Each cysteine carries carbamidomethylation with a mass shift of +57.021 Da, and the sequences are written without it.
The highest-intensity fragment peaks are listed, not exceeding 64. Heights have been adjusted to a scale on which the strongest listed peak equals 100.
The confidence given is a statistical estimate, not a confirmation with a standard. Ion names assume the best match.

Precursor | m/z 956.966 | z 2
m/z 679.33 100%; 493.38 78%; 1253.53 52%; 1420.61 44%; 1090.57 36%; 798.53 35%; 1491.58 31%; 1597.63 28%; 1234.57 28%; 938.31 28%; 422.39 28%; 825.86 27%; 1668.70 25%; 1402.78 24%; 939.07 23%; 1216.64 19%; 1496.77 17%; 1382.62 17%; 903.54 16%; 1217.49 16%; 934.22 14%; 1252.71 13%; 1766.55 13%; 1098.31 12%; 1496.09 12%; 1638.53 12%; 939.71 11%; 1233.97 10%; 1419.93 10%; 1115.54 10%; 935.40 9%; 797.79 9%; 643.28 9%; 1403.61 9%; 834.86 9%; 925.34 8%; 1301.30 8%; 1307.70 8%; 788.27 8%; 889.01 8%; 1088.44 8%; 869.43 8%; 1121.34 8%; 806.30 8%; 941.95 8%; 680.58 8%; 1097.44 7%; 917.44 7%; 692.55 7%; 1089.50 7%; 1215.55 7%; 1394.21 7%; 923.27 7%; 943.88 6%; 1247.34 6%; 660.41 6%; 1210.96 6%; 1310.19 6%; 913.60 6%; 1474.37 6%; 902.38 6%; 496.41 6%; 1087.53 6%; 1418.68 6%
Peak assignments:
mz,ion
798.53,y6
1090.57,y8 +EY
1253.53,y9 +Y
1382.62,y10 +E
1496.77,y11 +N
1597.63,y12 +T
1668.70,y13 +A
834.86,y13^2+
660.41,b6
1115.54,b9 +YEY
825.86,y13-H2O^2+
643.28,b6-NH3
806.30,b7-NH3
934.22,b8-H2O
1097.44,b9-H2O
1098.31,b9-NH3
1087.53,a9
First choice: MIATNEYEYLWAFQK[Label:13C(6)] (confidence 0.99)
Mods: a heavy SILAC label on K15
Theoretical neutral mass: 1911.9173 Da
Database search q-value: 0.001
Source protein: DBF2 kinase activator protein MOB1 (MOB1, P40484)
Protein positions: 187-201

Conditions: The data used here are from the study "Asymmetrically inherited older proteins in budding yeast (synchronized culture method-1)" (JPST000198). Biological source: Saccharomyces cerevisiae. Sample details: material: mother cells; treatment: alpha-factor synchronization; time: one cell cycle after G1 release; fraction: fraction 5. Digestion protease: trypsin. Mass spectrometer: LTQ Orbitrap. The fragment scans are low resolution (about ±0.5 m/z).